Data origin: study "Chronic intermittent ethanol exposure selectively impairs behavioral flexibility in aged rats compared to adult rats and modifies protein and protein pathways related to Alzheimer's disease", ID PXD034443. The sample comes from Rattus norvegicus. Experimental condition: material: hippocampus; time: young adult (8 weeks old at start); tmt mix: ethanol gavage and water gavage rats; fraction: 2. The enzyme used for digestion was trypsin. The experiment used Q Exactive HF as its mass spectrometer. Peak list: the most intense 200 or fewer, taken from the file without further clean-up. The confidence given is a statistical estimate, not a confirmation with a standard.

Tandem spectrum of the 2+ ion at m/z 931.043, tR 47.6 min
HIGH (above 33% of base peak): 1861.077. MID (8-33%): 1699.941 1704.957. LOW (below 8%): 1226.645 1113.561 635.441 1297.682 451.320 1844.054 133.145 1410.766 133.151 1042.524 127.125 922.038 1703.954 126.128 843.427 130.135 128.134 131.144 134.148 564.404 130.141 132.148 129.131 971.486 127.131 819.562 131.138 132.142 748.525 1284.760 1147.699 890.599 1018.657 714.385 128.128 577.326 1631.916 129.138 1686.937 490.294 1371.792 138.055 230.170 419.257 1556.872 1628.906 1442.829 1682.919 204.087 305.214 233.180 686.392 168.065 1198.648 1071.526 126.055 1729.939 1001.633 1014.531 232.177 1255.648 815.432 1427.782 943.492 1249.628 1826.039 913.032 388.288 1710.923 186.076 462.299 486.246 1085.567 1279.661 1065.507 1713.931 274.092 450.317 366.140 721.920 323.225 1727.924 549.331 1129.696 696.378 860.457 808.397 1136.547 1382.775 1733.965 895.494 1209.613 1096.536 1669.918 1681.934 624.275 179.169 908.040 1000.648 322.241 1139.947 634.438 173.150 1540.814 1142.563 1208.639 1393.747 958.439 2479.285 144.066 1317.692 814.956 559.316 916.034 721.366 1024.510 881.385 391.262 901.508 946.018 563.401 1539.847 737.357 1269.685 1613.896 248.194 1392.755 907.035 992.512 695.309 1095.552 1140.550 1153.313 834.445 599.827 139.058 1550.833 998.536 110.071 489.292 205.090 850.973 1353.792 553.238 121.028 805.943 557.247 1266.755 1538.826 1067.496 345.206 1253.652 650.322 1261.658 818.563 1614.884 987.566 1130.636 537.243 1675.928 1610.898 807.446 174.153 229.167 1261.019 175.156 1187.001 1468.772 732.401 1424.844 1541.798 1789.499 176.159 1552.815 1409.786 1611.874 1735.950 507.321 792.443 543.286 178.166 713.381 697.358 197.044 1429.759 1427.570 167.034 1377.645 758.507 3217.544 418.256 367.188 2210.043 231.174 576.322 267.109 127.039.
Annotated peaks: 110.071 -> Imm-H; 126.128 -> reporter ion; 127.125 -> reporter ion; 127.131 -> reporter ion; 128.128 -> reporter ion; 128.134 -> reporter ion; 129.131 -> reporter ion; 129.138 -> reporter ion; 130.135 -> reporter ion; 130.141 -> reporter ion; 131.138 -> reporter ion; 131.144 -> reporter ion; 132.142 -> reporter ion; 132.148 -> reporter ion; 133.145 -> reporter ion; 133.151 -> reporter ion; 134.148 -> reporter ion; 305.214 -> cleaved tag; 391.262 -> a1; 419.257 -> b1; 451.320 -> y1; 462.299 -> a2; 486.246 -> b6++; 490.294 -> b2; 549.331 -> a3; 559.316 -> b3-H2O; 564.404 -> y2; 577.326 -> b3; 635.441 -> y3; 686.392 -> a4; 696.378 -> b4-H2O; 697.358 -> b4-NH3; 714.385 -> b4; 721.920 -> y11++; 748.525 -> y4; 815.432 -> a5; 819.562 -> y5; 843.427 -> b5; 890.599 -> y6; 922.038 -> precursor-H2O++; 943.492 -> a6; 971.486 -> b6; 1001.633 -> y7-NH3; 1014.531 -> a7; 1018.657 -> y7; 1024.510 -> b7-H2O; 1042.524 -> b7; 1085.567 -> a8; 1095.552 -> b8-H2O; 1096.536 -> b8-NH3; 1113.561 -> b8; 1129.696 -> y8-H2O; 1147.699 -> y8; 1198.648 -> a9; 1208.639 -> b9-H2O; 1209.613 -> b9-NH3; 1226.645 -> b9; 1266.755 -> y9-H2O; 1269.685 -> a10; 1279.661 -> b10-H2O; 1284.760 -> y9; 1297.682 -> b10; 1353.792 -> y10-H2O; 1371.792 -> y10; 1382.775 -> a11; 1392.755 -> b11-H2O; 1393.747 -> b11-NH3; 1410.766 -> b11; 1442.829 -> y11; 1861.077 -> precursor
Proposed peptide: (+304.21)-NASHEQAAIALK(+304.21) - 99%
PTMs: a TMTpro tag on the N-terminus and a TMTpro tag on K12
Molecular formula: C69[13C]14H139N19[15N]4O24
Calculated monoisotopic mass: 1860.0714 Da
Matched intensity: 82%
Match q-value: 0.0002
Protein match: Disks large homolog 4 (Dlg4, P31016)
Location: 369-380
Measured neutral mass: 1860.071 Da
Stretches of unproven order: none